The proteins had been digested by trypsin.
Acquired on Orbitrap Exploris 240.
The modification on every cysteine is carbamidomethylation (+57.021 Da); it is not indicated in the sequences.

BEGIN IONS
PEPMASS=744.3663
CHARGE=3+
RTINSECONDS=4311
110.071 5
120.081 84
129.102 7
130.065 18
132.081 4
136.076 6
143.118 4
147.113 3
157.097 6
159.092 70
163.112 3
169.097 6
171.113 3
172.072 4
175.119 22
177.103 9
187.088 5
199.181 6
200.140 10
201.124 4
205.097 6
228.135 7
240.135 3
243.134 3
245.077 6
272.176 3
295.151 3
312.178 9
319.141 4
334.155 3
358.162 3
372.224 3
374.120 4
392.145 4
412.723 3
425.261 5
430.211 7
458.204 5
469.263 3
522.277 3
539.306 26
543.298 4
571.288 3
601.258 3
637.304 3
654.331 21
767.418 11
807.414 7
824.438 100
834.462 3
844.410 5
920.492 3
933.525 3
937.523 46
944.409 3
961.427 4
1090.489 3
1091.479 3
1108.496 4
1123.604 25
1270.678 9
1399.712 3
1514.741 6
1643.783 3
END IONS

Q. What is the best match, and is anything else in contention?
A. VGFGNLEDEFWLGLDNLHR
Match confidence: 99%
Alternative assignments: none close

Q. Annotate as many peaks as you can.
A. Imm-H (110.07) | Imm-F (120.08) | a2 (129.10) | int. LG-28 (143.12) | b2 (157.10) | Imm-W (159.09) | int. LG (171.11) | int. GN (172.07) | y1 (175.12) | int. GF-28 (177.10) | int. NL-28 (200.14) | int. GF (205.10) | int. NL (228.14) | int. LE (243.13) | int. ED (245.08) | y2-17 (295.15) | y2 (312.18) | int. FGN (319.14) | int. FW (334.16) | int. LED (358.16) | int. EDE (374.12) | int. DEF (392.15) | y7^2 (412.72) | y3 (425.26) | b5-17 (458.20) | y8^2 (469.26) | y4-17 (522.28) | y4 (539.31) | b6-17 (571.29) | y5-17 (637.30) | y5 (654.33) | y6 (767.42) | y7-17 (807.41) | y7 (824.44) | y8-17 (920.49) | y8 (937.52) | b9-17 (944.41) | b9 (961.43) | b10-18 (1090.49) | b10 (1108.50) | y9 (1123.60) | y10 (1270.68) | y11 (1399.71) | y12 (1514.74) | y13 (1643.78)

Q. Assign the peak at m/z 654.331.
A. m/z 654.331 is due to y5, that is, the last 5 residues (DNLHR), charge 1+.